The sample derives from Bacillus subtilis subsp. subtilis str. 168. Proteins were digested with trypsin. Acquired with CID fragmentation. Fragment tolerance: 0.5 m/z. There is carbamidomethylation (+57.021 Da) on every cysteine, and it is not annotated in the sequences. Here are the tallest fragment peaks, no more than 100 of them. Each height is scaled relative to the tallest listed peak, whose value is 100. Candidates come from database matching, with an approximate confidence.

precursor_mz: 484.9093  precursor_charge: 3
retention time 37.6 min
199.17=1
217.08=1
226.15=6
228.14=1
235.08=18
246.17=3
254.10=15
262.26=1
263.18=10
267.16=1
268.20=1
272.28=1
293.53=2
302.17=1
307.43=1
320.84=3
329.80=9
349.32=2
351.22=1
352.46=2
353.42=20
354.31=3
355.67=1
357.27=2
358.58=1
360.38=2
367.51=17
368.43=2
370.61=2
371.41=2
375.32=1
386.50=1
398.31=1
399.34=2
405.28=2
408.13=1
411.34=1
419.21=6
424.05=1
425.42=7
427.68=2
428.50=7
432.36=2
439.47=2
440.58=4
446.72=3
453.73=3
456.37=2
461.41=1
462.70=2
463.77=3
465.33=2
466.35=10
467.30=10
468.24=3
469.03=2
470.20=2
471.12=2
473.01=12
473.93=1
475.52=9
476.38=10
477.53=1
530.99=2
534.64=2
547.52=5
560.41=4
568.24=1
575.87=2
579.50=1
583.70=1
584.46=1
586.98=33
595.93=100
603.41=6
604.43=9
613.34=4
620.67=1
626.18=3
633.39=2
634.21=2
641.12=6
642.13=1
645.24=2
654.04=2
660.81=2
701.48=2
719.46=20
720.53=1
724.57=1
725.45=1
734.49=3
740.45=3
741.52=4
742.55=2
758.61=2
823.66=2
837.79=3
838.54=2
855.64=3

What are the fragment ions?
476.38 -> y4, 547.52 -> y5 +A, 604.43 -> y6 +G, 719.46 -> y7 +D, 360.38 -> y7^2, 560.41 -> y10^2 +RLM, 595.93 -> y11^2 +A, 263.18 -> b2 +DF, 603.41 -> b5 +ARL, 734.49 -> b6 +M, 425.42 -> b7^2 +D, 586.98 -> y11-18^2, 477.53 -> y4 13C, 720.53 -> y7 13C

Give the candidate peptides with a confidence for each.
DFARLMDGATEVK
Estimated probability: 99%

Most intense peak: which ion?
m/z 595.93 is labelled y11^2, which refers to the last 11 residues (ARLMDGATEVK), charge 2+.

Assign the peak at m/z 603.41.
The ion b5 accounts for m/z 603.41: the first 5 residues (DFARL), charge 1+.

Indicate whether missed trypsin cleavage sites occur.
The chain stayed uncut after R4, which makes 1.